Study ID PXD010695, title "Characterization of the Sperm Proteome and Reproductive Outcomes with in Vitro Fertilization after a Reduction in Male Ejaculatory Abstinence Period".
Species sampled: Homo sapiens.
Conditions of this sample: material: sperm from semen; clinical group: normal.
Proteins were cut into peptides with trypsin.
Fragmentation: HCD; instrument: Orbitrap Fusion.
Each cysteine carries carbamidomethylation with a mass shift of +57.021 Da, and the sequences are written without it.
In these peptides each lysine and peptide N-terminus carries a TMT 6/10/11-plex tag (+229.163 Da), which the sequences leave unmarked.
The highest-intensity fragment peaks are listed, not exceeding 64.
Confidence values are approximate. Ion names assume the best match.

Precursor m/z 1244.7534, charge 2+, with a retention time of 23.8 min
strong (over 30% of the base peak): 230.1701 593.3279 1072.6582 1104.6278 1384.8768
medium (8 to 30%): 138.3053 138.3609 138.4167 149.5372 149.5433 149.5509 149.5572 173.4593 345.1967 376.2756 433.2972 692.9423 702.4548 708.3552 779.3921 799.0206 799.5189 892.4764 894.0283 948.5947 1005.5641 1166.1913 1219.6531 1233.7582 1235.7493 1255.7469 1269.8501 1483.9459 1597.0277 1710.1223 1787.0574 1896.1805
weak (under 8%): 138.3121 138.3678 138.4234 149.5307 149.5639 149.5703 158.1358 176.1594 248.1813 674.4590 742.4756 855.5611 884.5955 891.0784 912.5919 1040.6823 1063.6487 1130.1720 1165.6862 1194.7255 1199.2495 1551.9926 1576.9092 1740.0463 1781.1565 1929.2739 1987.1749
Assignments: 376.2756 is y1, 433.2972 is y2, 593.3279 is y3, 708.3552 is y4, 779.3921 is y5, 892.4764 is y6, 1005.5641 is y7, 1104.6278 is y8, 1219.6531 is y9, 1576.9092 is y10, 1787.0574 is y12, 894.0283 is y12++, 1072.6582 is y13++, 345.1967 is b1, 702.4548 is b2, 912.5919 is b4, 1269.8501 is b5, 1384.8768 is b6, 1483.9459 is b7, 742.4756 is b7++, 1597.0277 is b8, 799.0206 is b8++, 1710.1223 is b9, 855.5611 is b9++, 1781.1565 is b10, 891.0784 is b10++, 1896.1805 is b11, 948.5947 is b11++, 1063.6487 is y13-H2O++, 674.4590 is a2, 884.5955 is a4, 1235.7493 is parent-H2O++, 230.1701 is cleaved tag, 799.5189 is b8++ isotope
Candidate: DKPLKDVIIADCGK [99%]
PTMs: only the fixed ones
Theoretical neutral mass: 2487.4906 Da
Error: +0.7 ppm
Share of listed intensity explained: 70%
Bonds covered: 12 of 13
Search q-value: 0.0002
Protein: Peptidyl-prolyl cis-trans isomerase B (PPIB, P23284)
Protein positions: 191-204